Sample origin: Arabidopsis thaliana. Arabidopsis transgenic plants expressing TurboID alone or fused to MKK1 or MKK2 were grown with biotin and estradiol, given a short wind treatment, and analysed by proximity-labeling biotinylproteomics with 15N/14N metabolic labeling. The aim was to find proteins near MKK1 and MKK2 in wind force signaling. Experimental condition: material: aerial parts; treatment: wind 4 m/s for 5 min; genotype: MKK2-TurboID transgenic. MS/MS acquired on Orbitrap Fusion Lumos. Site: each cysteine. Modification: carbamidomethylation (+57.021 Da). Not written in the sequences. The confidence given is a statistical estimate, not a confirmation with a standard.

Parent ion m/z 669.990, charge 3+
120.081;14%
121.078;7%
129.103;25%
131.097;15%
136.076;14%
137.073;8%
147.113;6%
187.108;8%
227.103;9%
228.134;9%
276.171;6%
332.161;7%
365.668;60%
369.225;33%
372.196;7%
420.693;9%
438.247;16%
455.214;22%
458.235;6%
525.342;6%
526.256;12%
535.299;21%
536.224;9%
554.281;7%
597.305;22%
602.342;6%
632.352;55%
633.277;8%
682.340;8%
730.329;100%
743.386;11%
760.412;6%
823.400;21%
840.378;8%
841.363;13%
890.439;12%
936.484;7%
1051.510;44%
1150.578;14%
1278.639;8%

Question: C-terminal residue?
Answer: R, that is, arginine.

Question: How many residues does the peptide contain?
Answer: 17 residues.

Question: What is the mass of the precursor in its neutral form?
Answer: 2006.948 Da, found by subtracting 1.00728 from the m/z and multiplying the difference by 3.

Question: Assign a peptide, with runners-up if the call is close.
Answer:
#1 FKASYPEIDVQPPS[+79.9663]PPR | 0.99

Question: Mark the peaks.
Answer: y3 (369.23); y4 (536.22); y5 (633.28); y6 (730.33); y6++ (365.67); b2 (276.17); b5 (597.31); b7 (823.40); b8 (936.48); b9 (1051.51); b9++ (526.26); b10 (1150.58); b11 (1278.64); y4-H3PO4 (438.25); y5-H3PO4 (535.30); y6-H3PO4 (632.35); y7-H3PO4 (760.41); y7-H2O (840.38); y7-NH3 (841.36); y7-H2O++ (420.69); internal PE (227.10); internal VQ (228.13); internal PEID (455.21); internal PEIDV (554.28); internal PEIDVQ (682.34); immonium F (120.08); immonium Y (136.08)

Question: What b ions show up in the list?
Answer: b2, b5, b7, b8, b9, b10 and b11.

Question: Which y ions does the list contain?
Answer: y3, y4, y5 and y6.